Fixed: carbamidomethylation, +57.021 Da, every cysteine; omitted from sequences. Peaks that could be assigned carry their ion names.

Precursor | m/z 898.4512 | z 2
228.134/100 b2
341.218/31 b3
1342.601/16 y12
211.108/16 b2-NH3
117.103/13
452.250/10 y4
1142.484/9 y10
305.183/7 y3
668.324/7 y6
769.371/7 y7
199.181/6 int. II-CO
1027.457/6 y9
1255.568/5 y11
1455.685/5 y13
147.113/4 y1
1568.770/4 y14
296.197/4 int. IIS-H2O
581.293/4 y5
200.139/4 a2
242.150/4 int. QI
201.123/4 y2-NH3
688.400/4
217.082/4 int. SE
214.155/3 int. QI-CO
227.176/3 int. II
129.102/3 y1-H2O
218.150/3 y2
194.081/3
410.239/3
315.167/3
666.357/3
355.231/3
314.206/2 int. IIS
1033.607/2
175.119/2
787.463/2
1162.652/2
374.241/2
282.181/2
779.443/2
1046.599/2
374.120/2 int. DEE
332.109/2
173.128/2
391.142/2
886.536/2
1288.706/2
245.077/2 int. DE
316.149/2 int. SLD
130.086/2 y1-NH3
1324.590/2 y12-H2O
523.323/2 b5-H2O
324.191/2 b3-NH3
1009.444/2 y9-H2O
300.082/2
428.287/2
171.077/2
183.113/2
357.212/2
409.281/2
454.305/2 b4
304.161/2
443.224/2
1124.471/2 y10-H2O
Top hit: VQIISLDEETSEFSAK 99%
PTMs: none; Formula: C78H126N18O30; Explained intensity: 80%; Taxon: Spodoptera frugiperda

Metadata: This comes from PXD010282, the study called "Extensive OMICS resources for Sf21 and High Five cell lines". Organisms in this study: Spodoptera frugiperda and Trichoplusia ni. The sample: strain: Sf21; material: cells; extract: tryptic peptides, high pH reversed-phase prefractionated; method: MaxQuant Andromeda peak list, HCD FTMS. Digestion of the proteins employed trypsin. Fragments with a clear isotope pattern were recalculated as singly charged ions.